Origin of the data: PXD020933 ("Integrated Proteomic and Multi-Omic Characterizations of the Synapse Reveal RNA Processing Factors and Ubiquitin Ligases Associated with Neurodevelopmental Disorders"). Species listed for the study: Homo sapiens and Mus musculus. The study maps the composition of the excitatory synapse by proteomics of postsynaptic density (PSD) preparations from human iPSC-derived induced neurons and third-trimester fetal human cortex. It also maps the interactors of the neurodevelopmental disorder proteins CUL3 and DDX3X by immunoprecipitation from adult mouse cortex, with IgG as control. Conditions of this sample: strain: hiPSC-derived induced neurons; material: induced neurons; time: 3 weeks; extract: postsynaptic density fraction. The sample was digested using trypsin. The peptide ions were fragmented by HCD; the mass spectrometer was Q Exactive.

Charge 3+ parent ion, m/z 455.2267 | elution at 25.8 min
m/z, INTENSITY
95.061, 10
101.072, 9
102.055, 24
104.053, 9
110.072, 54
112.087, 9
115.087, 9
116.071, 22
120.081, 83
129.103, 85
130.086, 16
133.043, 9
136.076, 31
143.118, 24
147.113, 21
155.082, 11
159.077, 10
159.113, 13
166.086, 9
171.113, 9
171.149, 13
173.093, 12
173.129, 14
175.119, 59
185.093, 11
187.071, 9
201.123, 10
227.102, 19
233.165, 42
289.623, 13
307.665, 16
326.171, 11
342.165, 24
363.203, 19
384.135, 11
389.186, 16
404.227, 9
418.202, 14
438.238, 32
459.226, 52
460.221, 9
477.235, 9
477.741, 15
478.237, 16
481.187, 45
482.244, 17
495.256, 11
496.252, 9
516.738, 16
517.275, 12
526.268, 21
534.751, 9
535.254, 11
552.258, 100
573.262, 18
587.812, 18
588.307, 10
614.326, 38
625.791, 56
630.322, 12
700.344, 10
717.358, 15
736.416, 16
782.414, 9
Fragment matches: 175.119 y1 +R; 717.358 y5; 459.226 y7++ +AE; 516.738 y8++ +D; 552.258 y9++ +A; 625.791 y10++ +F; 700.344 y5-NH3; 233.165 a2; 101.072 immonium Q; 102.055 immonium E; 112.087 immonium R-NH3; 120.081 immonium F
Best match: LFADAEEEQRR [99%]
Modifications: none; Calculated monoisotopic mass: 1362.6528 Da; Explained intensity: 35%; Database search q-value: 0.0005
Looks chimeric with: HMDPPPAPVQDR, charge 3, m/z 453.89; its peaks: 384.135 b3; 418.202 y3; 481.187 b4; 517.275 y4; 614.326 y5; 782.414 y7